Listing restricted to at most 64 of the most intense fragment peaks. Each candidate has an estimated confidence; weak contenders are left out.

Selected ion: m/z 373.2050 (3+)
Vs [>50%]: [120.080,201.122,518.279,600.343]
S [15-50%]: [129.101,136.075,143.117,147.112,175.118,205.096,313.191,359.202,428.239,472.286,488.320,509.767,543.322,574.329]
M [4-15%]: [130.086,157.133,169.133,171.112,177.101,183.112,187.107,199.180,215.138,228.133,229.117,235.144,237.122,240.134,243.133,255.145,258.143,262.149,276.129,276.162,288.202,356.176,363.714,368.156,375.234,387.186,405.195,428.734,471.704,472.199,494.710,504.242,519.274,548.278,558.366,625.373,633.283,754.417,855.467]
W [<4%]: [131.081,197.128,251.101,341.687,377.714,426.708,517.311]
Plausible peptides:
#1 VYTEHLISR [0.99]
Calculated mass: 1116.5928 Da; Precursor error: +0.4 ppm; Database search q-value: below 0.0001; Protein: ATP-dependent helicase wrn-1 (wrn-1, Q19546); Taxon: Caenorhabditis elegans; Residues whose order the peaks leave open: none
Peak labels:
mz,ion
175.12,y1
262.15,y2
375.23,y3
488.32,y4
625.37,y5
313.19,y5++
754.42,y6
377.71,y6++
855.47,y7
428.24,y7++
509.77,y8++
428.73,b7++
235.14,a2
368.16,internal-TEH
136.08,immonium Y

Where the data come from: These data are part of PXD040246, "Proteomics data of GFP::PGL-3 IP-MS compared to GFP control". Sample from Caenorhabditis elegans. Sample details: material: embryos; treatment: heat stress (26 °C); extract: GFP-Trap immunoprecipitation. Digestion was done with trypsin. Instrument: Orbitrap Exploris 480 (fragmentation by HCD).